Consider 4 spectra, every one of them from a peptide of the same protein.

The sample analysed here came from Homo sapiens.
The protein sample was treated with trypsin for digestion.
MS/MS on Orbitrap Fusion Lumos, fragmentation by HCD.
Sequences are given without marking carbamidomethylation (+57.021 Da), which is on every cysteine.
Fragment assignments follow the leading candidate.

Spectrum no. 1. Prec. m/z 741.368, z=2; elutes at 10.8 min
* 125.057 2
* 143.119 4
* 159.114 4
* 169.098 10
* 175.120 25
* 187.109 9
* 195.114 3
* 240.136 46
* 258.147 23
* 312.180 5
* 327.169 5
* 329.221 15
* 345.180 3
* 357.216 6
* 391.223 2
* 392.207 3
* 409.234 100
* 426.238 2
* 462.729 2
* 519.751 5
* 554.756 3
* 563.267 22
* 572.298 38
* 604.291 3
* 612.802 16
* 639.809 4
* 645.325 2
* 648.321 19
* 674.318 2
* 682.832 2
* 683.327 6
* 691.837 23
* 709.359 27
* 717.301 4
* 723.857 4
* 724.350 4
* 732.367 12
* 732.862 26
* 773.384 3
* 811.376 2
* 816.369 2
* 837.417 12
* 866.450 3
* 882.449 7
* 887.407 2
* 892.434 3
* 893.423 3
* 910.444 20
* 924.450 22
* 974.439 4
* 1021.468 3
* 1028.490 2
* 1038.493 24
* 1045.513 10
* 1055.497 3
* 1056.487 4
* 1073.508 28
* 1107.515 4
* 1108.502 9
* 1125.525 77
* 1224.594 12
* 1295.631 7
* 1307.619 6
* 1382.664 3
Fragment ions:
| m/z | ion |
|---|---|
| 175.12 | y1 |
| 312.18 | y2 |
| 409.23 | y3 |
| 572.30 | y4 |
| 709.36 | y5 |
| 837.42 | y6 |
| 924.45 | y7 |
| 462.73 | y7^2+ |
| 1038.49 | y8 |
| 519.75 | y8^2+ |
| 1125.53 | y9 |
| 563.27 | y9^2+ |
| 1224.59 | y10 |
| 612.80 | y10^2+ |
| 1295.63 | y11 |
| 648.32 | y11^2+ |
| 1382.66 | y12 |
| 691.84 | y12^2+ |
| 187.11 | b2 |
| 258.15 | b3 |
| 357.22 | b4 |
| 645.33 | b7 |
| 773.38 | b8 |
| 910.44 | b9 |
| 1073.51 | b10 |
| 1307.62 | b12 |
| 391.22 | y3-H2O |
| 392.21 | y3-NH3 |
| 1021.47 | y8-NH3 |
| 1107.52 | y9-H2O |
| 1108.50 | y9-NH3 |
| 554.76 | y9-NH3^2+ |
| 604.29 | y10-NH3^2+ |
| 639.81 | y11-NH3^2+ |
| 682.83 | y12-H2O^2+ |
| 683.33 | y12-NH3^2+ |
| 169.10 | b2-H2O |
| 240.14 | b3-H2O |
| 426.24 | b5-H2O |
| 892.43 | b9-H2O |
| 893.42 | b9-NH3 |
| 1055.50 | b10-H2O |
| 1056.49 | b10-NH3 |
| 159.11 | a2 |
| 329.22 | a4 |
| 882.45 | a9 |
| 1045.51 | a10 |
| 732.37 | precursor-H2O^2+ |
| 732.86 | precursor-NH3^2+ |
| 345.18 | int. SAVS |
Proposed sequence: VSAVSNSQHYPHR - confident

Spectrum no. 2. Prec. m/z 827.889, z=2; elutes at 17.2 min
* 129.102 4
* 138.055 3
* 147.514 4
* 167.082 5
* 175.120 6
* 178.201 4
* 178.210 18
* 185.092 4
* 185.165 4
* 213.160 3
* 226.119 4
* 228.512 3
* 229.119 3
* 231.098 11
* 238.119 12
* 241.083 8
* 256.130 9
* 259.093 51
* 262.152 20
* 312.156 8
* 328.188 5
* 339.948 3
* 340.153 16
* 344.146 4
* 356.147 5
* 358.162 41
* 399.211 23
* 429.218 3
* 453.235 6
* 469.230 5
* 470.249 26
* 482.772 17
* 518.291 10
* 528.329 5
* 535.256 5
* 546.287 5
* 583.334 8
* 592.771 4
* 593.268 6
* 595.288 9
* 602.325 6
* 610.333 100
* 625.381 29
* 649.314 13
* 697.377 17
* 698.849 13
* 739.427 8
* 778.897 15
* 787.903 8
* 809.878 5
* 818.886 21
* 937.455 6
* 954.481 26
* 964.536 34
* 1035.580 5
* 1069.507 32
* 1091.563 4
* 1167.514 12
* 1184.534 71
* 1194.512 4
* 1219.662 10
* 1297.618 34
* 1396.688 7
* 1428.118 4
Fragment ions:
| m/z | ion |
|---|---|
| 175.12 | y1 |
| 262.15 | y2 |
| 399.21 | y3 |
| 470.25 | y4 |
| 583.33 | y5 |
| 697.38 | y6 |
| 954.48 | y8 |
| 1069.51 | y9 |
| 535.26 | y9^2+ |
| 1184.53 | y10 |
| 592.77 | y10^2+ |
| 1297.62 | y11 |
| 649.31 | y11^2+ |
| 1396.69 | y12 |
| 698.85 | y12^2+ |
| 259.09 | b2 |
| 358.16 | b3 |
| 937.46 | y8-NH3 |
| 469.23 | y8-NH3^2+ |
| 241.08 | b2-H2O |
| 340.15 | b3-H2O |
| 453.24 | b4-H2O |
| 1167.51 | b10-H2O |
| 231.10 | a2 |
| 818.89 | precursor-H2O^2+ |
| 185.17 | int. VI-CO |
| 213.16 | int. VI |
| 229.12 | int. EV |
| 328.19 | int. VID |
| 344.15 | int. IDD |
Proposed sequence: EEVIDDQENLAHSR - confident

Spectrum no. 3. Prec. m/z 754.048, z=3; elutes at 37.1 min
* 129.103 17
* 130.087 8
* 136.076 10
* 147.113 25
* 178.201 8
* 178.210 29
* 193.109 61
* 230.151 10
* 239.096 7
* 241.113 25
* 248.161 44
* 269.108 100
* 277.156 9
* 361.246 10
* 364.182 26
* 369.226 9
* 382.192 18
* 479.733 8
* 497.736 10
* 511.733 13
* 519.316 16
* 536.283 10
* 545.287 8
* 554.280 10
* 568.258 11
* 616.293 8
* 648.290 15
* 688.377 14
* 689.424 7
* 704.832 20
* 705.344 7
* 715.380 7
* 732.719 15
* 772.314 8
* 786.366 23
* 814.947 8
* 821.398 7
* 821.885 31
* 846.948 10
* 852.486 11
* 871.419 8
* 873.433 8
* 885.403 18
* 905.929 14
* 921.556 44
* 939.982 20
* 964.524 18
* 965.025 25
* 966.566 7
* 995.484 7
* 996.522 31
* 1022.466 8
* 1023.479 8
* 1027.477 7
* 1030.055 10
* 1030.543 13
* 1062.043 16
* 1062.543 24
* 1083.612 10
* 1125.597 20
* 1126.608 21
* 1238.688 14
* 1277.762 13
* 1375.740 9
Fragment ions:
| m/z | ion |
|---|---|
| 147.11 | y1 |
| 248.16 | y2 |
| 361.25 | y3 |
| 519.32 | y5 |
| 689.42 | y7 |
| 852.49 | y8 |
| 1125.60 | y10 |
| 1238.69 | y11 |
| 1375.74 | y12 |
| 688.38 | y12^2+ |
| 846.95 | y15^2+ |
| 939.98 | y17^2+ |
| 996.52 | y18^2+ |
| 1062.04 | y19^2+ |
| 269.11 | b2 |
| 382.19 | b3 |
| 568.26 | b5 |
| 772.31 | b7 |
| 885.40 | b8 |
| 1022.47 | b9 |
| 511.73 | b9^2+ |
| 648.29 | b11^2+ |
| 704.83 | b12^2+ |
| 786.37 | b13^2+ |
| 821.89 | b14^2+ |
| 871.42 | b15^2+ |
| 129.10 | y1-H2O |
| 130.09 | y1-NH3 |
| 230.15 | y2-H2O |
| 814.95 | y15-CH4SO^2+ |
| 964.52 | y18-CH4SO^2+ |
| 364.18 | b3-H2O |
| 821.40 | b8-CH4SO |
| 905.93 | b16-H2O^2+ |
| 241.11 | a2 |
| 732.72 | precursor-CH4SO^3+ |
| 277.16 | int. IY |
| 136.08 | Y immonium |
| 965.03 | y18-CH4SO^2+ isotope |
| 1023.48 | b9 isotope |
| 1062.54 | y19^2+ isotope |
| 1126.61 | y10 isotope |
Proposed sequence: HMIADGM(ox)IHLCIYAVSAITK - confident

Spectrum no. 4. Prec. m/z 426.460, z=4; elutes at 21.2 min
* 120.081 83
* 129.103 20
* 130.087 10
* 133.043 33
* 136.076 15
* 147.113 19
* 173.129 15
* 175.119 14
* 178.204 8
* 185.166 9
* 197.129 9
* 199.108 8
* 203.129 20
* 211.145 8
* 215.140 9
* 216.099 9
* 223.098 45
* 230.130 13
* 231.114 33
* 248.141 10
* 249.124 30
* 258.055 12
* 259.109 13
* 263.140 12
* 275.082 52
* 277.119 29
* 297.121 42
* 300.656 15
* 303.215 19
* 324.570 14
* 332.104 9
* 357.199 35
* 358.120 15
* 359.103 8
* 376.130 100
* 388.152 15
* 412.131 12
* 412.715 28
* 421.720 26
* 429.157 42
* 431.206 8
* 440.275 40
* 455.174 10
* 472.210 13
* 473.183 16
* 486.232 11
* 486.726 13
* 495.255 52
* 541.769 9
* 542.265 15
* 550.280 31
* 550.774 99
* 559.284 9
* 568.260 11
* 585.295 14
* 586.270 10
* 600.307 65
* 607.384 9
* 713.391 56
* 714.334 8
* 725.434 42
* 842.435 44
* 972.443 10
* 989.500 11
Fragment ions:
| m/z | ion |
|---|---|
| 147.11 | y1 |
| 303.22 | y2 |
| 440.28 | y3 |
| 600.31 | y4 |
| 300.66 | y4^2+ |
| 713.39 | y5 |
| 357.20 | y5^2+ |
| 842.44 | y6 |
| 421.72 | y6^2+ |
| 989.50 | y7 |
| 495.26 | y7^2+ |
| 559.28 | y8^2+ |
| 275.08 | b2 |
| 376.13 | b3 |
| 473.18 | b4 |
| 586.27 | b5 |
| 714.33 | b6 |
| 129.10 | y1-H2O |
| 130.09 | y1-NH3 |
| 412.72 | y6-H2O^2+ |
| 550.28 | y8-H2O^2+ |
| 550.77 | y8-NH3^2+ |
| 258.06 | b2-NH3 |
| 358.12 | b3-H2O |
| 359.10 | b3-NH3 |
| 455.17 | b4-H2O |
| 568.26 | b5-H2O |
| 133.04 | a1 |
| 199.11 | int. TP |
| 211.15 | int. PL |
| 216.10 | int. NT |
| 249.12 | int. FE-CO |
| 259.11 | int. FE-H2O |
| 277.12 | int. FE |
| 120.08 | F immonium |
Proposed sequence: CNTPLQFELCHRK - confident

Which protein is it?
Histone-lysine N-methyltransferase SETD5 (SETD5, Q9C0A6).

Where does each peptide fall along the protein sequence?
HMIADGMIHLCIYAVSAITK (362-381), EEVIDDQENLAHSR (494-507), CNTPLQFELCHRK (901-913), VSAVSNSQHYPHR (1405-1417).

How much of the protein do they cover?
4% coverage, from 60 of 1442 residues.